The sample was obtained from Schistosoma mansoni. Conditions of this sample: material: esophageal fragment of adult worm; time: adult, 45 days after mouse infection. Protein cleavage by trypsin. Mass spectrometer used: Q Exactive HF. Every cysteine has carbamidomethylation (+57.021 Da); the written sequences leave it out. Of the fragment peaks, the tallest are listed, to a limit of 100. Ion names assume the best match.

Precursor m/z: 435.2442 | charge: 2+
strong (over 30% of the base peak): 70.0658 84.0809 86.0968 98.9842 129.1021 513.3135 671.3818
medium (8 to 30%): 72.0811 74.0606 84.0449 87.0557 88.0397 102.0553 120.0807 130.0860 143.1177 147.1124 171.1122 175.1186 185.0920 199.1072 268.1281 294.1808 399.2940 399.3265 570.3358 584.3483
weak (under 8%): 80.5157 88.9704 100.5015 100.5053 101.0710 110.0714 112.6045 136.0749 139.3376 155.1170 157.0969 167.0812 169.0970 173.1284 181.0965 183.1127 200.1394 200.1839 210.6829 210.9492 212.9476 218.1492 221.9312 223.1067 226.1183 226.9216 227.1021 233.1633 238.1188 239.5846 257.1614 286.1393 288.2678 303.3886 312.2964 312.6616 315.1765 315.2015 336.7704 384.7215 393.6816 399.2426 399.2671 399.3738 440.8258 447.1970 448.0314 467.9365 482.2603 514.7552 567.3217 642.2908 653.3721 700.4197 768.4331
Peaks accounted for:
ion	m/z
imm(P)	70.0658
a1	74.0606
imm(Q-NH3)	84.0449
imm(L/I)	86.0968
imm(Q)	101.0710
internal PS-CO	157.0969
internal PS-H2O	167.0812
internal AP	169.0970
a2	171.1122
y1	175.1186
b2-H2O	181.0965
internal PS	185.0920
b2	199.1072
internal PQ	226.1183
y4++	257.1614
b3-H2O	268.1281
b3	286.1393
y7++	384.7215
y4	513.3135
y5-NH3	567.3217
y5	584.3483
y6-H2O	653.3721
y6	671.3818
y7	768.4331
Best match: TPSAPQLR
Confidence: 99%
Calculated monoisotopic mass: 868.4767 Da
Precursor mass error: -3.2 ppm
Protein match: DH domain-containing protein (A0A3Q0KRP4)
Position in protein: 513-520
Species: Schistosoma mansoni
Observed mass: 868.474 Da
Stretches of unproven order: P5-L7